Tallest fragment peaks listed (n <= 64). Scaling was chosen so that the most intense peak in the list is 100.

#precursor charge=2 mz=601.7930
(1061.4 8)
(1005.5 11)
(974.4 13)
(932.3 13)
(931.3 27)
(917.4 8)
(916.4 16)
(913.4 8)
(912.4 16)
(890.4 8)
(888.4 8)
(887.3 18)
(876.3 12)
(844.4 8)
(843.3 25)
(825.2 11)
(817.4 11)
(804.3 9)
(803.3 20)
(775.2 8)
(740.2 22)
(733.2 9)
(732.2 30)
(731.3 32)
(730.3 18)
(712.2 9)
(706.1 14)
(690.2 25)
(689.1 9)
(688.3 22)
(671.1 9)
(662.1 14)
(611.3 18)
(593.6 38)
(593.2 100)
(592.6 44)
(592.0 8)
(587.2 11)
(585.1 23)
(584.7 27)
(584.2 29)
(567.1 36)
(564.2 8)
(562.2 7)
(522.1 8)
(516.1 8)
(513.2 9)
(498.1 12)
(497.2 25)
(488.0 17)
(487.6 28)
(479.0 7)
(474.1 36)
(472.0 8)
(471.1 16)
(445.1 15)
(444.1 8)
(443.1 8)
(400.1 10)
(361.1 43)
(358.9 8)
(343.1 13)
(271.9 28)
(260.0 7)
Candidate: DLSFENPGAPR (confidence 0.99)
Formula: C52H79N15O18
Matched intensity: 35%
Bonds covered: 8 of 10
Precursor neutral mass: 1201.571 Da
Order taken from the database: D1-L2, P10-R11
Peak annotations: y2 271.9, y3 343.1, y4 400.1, y5 497.2, y6 611.3, y7 740.2, y8 887.3, y9 974.4, y9++ 487.6, b6 706.1, b7 803.3, b9 931.3, b4-H2O 445.1, b6-H2O 688.3, b8-NH3 843.3, a5 564.2, a7 775.2, precursor-H2O++ 592.6, b7 isotope 804.3, b8-NH3 isotope 844.4, y8 isotope 888.4, b9 isotope 932.3

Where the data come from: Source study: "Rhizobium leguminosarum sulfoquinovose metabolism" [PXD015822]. Origin (species): Rhizobium cf. leguminosarum. Sample conditions: material: whole cell lysate; treatment: sulfoquinovose. Digestion protease: trypsin. Run on LTQ Orbitrap Elite, fragmented with CID. Fragments were measured at unit resolution, so match them within 0.5 m/z.